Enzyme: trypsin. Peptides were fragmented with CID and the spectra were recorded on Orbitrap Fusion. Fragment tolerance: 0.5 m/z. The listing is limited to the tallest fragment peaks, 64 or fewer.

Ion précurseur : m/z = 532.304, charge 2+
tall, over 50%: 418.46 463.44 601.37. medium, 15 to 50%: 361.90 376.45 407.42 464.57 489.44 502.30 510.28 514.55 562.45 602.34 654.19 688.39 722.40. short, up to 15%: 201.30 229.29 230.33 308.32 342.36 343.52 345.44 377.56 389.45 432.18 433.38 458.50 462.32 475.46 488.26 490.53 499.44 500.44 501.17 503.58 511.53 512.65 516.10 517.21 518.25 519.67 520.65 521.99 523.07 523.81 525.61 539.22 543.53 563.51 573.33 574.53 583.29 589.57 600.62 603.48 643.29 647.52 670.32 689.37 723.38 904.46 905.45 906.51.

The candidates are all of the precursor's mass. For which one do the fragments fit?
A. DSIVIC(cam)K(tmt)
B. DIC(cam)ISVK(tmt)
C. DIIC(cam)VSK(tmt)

Chosen: C (DIIC(cam)VSK(tmt)). b and y ions matched: 2 for A, 9 for B and 11 for C.

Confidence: very likely, 95%
Ions assigned: 463.44 is y2, 601.37 is b5, 418.46 is y5^2, 376.45 is y1, 722.40 is y4, 562.45 is y3, 502.30 is b4, 688.39 is b6, 361.90 is y4^2, 602.34 is b5 iso1, 464.57 is y2 iso1, 342.36 is b3, 573.33 is a5, 229.29 is b2, 723.38 is y4 iso1, 563.51 is y3 iso1, 201.30 is a2, 377.56 is y1 iso1, 689.37 is b6 iso1, 670.32 is b6-H2O, 583.29 is b5-H2O